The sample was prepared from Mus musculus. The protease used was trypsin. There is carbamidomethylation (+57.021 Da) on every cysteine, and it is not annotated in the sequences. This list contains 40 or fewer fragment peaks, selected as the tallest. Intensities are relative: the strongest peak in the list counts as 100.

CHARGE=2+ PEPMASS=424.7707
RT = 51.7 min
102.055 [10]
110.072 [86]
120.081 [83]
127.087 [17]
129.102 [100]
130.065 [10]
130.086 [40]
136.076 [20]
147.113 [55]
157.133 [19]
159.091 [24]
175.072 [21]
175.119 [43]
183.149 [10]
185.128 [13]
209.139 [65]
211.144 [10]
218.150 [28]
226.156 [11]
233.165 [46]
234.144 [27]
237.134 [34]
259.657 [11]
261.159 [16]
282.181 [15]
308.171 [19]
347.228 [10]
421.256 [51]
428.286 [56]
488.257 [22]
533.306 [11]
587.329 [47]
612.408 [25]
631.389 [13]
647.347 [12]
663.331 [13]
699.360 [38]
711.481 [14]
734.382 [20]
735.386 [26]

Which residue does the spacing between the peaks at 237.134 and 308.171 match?
The gap is 71.037, which matches alanine (A), residue mass 71.037.

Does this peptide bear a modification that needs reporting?
No, nothing to report.

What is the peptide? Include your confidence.
HVAIPLAK
Conf.: 99%

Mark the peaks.
110.072  Imm-H
129.102  y1-H2O
130.086  y1-NH3
147.113  y1
157.133  int AI-CO
183.149  int IP-CO
185.128  int AI
209.139  a2
211.144  int IP
218.150  y2
237.134  b2
259.657  b5^2+
282.181  int AIP
308.171  b3
421.256  b4
428.286  y4
612.408  y6
631.389  b6
711.481  y7
Likely interfering peptide: DSNWISK (2+), giving y2 234.144, y3 347.228, y4 533.306, y5 647.347, y6 734.382